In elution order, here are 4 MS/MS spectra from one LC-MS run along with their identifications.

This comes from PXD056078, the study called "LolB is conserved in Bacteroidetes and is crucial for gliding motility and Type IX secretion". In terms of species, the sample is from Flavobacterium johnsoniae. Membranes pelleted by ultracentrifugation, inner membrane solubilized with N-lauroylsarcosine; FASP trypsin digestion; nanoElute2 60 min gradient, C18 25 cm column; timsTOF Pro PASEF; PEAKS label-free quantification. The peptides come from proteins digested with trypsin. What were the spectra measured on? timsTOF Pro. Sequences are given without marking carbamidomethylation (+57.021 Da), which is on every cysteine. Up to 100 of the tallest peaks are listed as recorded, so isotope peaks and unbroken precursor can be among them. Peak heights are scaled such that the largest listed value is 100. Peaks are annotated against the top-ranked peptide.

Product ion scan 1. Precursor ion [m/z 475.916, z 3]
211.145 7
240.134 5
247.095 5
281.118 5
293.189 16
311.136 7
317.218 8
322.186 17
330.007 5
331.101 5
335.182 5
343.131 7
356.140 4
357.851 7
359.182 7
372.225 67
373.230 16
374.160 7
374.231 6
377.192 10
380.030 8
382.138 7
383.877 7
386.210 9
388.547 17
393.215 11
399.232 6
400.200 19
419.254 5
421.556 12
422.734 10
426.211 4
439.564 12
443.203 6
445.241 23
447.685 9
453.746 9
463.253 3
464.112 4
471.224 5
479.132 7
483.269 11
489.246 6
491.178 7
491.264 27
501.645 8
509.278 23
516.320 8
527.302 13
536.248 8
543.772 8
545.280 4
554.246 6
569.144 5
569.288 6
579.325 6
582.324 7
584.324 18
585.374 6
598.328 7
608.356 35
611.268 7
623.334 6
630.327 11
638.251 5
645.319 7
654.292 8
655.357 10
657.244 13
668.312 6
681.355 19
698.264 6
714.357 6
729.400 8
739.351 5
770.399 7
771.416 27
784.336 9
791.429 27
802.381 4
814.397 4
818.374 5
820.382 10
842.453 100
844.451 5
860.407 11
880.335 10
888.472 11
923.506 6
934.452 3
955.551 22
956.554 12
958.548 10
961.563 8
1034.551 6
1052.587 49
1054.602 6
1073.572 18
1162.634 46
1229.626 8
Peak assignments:
842.453	y8
372.225	y4
1052.587	y10
608.356	y6
771.416	y7
509.278	y5
955.551	y9
400.200	internal YVH
373.230	y4 13C
956.554	y9 13C
386.210	y7(2+)
582.324	y11-17(2+)
374.231	y4 13C2
818.374	b7
356.140	b3-18
Best candidate: MNQPLAYVHPGAK (99%)
PTMs: none
Chemical formula: C64H100N18O17S
Theoretical neutral mass: 1424.7235 Da
Cleavages seen: 7 of 12
Measured neutral mass: 1424.726 Da

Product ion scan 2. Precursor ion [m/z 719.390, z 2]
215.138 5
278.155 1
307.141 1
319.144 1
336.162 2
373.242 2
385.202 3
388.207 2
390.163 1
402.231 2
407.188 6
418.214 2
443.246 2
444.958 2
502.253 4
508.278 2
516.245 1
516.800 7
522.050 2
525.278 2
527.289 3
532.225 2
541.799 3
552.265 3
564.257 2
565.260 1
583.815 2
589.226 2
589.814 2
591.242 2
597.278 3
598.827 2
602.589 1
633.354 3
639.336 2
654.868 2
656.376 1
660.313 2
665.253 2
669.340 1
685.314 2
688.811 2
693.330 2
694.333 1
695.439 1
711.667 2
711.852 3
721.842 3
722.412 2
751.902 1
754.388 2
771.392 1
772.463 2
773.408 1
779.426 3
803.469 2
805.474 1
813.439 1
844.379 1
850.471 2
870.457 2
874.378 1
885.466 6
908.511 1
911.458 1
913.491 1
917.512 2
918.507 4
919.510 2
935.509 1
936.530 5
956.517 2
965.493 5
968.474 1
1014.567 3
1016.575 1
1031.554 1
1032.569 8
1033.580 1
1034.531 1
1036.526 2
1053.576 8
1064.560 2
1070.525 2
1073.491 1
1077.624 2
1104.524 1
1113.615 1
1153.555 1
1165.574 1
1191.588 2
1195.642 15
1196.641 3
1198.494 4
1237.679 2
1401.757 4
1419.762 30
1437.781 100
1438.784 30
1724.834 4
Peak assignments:
1195.642	y10
1032.569	y9
516.800	y9(2+)
215.138	a2
918.507	y8-17
1014.567	y9-18
1196.641	y10 13C
772.463	y7
917.512	y8-18
919.510	y8-17 13C
654.868	y11(2+)
508.278	y9-17(2+)
589.814	y10-17(2+)
1064.560	b8
935.509	b7
1104.524	b9-17
1033.580	y9 13C
Best candidate: EIYPYRIEGLGK (99%)
PTMs: none
Chemical formula: C67H104N16O19
Theoretical neutral mass: 1436.7664 Da
Cleavages seen: 6 of 11
Measured neutral mass: 1436.765 Da

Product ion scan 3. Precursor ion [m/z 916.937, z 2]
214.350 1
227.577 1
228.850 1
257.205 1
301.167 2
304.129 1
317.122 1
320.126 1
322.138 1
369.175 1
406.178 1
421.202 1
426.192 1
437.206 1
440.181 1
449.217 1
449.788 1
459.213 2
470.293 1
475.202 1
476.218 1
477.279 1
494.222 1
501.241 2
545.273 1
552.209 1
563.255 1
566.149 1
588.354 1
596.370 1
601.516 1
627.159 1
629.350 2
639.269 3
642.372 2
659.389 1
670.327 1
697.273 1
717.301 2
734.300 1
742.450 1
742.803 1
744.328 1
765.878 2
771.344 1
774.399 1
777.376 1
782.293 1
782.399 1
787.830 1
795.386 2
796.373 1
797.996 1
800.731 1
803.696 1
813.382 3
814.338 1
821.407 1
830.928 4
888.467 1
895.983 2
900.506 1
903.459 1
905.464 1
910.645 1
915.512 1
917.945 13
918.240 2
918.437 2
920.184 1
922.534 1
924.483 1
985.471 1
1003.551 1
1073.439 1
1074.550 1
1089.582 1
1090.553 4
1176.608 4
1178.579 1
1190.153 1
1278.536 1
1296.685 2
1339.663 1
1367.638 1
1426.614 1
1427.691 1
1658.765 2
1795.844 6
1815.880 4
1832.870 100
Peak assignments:
1832.870	parent
1176.608	y11
639.269	b6-18
795.386	y14(2+)
1658.765	b16
642.372	y6-17
670.327	y12(2+)
1089.582	y10
659.389	y6
744.328	b7
476.218	b5-18
494.222	b5
774.399	y7
545.273	y10(2+)
1339.663	y12
903.459	y8
588.354	y5
Best candidate: ATAYSYSSVEDALKGDR (90%)
PTMs: none
Chemical formula: C78H121N21O30
Theoretical neutral mass: 1831.8588 Da
Cleavages seen: 9 of 16
Organism: Flavobacterium johnsoniae
Measured neutral mass: 1831.859 Da

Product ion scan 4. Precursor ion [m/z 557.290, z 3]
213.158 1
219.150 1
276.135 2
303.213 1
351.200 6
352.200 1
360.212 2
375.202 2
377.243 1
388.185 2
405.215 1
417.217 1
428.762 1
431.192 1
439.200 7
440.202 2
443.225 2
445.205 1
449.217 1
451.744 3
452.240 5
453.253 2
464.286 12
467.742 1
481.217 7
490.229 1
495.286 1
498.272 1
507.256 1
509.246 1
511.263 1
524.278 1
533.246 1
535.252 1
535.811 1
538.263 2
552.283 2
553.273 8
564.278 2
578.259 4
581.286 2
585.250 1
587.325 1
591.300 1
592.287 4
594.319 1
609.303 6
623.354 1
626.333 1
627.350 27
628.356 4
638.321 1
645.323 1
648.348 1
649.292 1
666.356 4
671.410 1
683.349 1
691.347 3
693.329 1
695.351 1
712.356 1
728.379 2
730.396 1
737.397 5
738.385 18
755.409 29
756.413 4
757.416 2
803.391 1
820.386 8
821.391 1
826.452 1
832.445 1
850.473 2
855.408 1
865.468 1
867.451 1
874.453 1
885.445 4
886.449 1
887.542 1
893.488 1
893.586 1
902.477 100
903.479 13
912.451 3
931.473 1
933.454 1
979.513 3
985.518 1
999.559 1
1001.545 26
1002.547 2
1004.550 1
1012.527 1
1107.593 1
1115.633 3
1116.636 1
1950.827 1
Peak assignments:
820.386	b7
553.273	y4
737.397	y6
578.259	b5
666.356	y5
691.347	b6
979.513	y8
850.473	y7
821.391	b7 13C
535.252	y4-18
933.454	b8
648.348	y5-18
449.217	y3-17
Best candidate: HDLDPIEIALSYQR (90%)
PTMs: none
Chemical formula: C74H116N20O24
Theoretical neutral mass: 1668.8471 Da
Cleavages seen: 6 of 13
Measured neutral mass: 1668.848 Da
Probable second peptide in the scan: IVFQYLGFK/2 at m/z 557.82, with b2 213.158, y3 351.200, y4 464.286, y5 627.350, y6 755.409, y7 902.477, y8 1001.545